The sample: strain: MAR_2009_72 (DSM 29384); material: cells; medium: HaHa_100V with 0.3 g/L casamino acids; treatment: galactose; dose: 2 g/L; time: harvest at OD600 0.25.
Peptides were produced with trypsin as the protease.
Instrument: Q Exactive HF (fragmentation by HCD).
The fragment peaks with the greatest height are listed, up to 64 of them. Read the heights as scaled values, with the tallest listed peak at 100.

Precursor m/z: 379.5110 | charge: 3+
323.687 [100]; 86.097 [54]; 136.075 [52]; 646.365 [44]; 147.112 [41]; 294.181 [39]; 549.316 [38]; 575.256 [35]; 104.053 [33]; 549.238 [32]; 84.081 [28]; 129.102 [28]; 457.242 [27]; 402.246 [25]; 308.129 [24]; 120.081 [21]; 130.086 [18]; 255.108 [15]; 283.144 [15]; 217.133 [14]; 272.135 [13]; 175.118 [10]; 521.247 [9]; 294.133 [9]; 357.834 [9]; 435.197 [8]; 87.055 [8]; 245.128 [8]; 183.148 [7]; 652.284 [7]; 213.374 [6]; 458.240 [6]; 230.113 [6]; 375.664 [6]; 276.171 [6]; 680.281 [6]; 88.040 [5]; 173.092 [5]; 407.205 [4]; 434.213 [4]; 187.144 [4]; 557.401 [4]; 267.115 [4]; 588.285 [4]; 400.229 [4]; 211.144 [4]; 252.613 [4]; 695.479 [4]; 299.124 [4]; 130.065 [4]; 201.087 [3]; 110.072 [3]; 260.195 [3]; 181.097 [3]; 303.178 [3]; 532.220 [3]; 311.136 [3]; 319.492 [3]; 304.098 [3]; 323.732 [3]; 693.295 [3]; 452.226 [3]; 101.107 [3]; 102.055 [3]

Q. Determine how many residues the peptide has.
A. The peptide is 8 residues long.

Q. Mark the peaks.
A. y1 at 147.112, y2 at 294.181, y3 at 457.242, y4 at 588.285, b2 at 272.135, b3 at 435.197, b4 at 549.238, b5 at 680.281, y1-H2O at 129.102, y1-NH3 at 130.086, y2-H2O at 276.171, b2-NH3 at 255.108, a1 at 88.040, a3 at 407.205, a4 at 521.247, a5 at 652.284, RYN internal at 434.213, imm K-NH3 at 84.081, imm N at 87.055, imm K at 101.107, imm M at 104.053, imm F at 120.081, imm Y at 136.075

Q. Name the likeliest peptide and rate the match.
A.
1. DRYNMYFK - 0.99

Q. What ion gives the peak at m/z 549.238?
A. m/z 549.238 is due to b4, that is, the first 4 residues (DRYN), charge 1+.